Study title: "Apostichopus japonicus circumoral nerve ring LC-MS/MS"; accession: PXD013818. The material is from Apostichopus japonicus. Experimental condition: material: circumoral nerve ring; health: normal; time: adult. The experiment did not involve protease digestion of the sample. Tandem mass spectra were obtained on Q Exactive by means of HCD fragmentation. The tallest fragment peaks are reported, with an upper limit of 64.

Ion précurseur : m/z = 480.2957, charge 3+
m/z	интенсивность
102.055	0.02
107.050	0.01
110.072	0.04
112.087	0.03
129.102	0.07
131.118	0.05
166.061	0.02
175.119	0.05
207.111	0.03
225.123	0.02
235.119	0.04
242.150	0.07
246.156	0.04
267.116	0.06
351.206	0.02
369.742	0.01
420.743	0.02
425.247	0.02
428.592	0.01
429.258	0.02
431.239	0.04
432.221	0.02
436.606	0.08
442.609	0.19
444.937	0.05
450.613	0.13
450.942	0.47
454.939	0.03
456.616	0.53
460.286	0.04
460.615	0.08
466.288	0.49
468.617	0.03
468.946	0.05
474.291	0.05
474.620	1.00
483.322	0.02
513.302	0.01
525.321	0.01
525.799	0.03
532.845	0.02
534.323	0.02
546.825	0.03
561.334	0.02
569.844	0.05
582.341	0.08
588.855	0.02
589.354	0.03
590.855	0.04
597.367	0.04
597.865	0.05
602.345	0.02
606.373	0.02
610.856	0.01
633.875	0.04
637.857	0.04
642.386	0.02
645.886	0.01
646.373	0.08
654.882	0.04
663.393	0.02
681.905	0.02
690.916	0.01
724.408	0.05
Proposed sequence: IQLARRIRGERA (very strong, 99%)
Mods: none | Chemical formula: C60H111N25O16 | Intensity explained: 32% | Bonds covered: 7 of 11 | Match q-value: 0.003 | Observed mass: 1437.865 Da
Assigned peaks: precursor-NH3³⁺ at 474.62, b2 at 242.15, precursor-H2O³⁺ at 474.29, b10²⁺ isotope at 597.87, y11-NH3²⁺ at 654.88, b10²⁺ at 597.37, y10-NH3²⁺ at 590.86, y2 at 246.16, imm. R-NH3 at 112.09, y6²⁺ at 351.21, y4 at 432.22, b2-NH3 at 225.12, b10-NH3²⁺ at 588.86, b9²⁺ at 532.85, y7²⁺ at 429.26, y11²⁺ at 663.39, y7-NH3²⁺ at 420.74, imm. E at 102.06, b6²⁺ at 369.74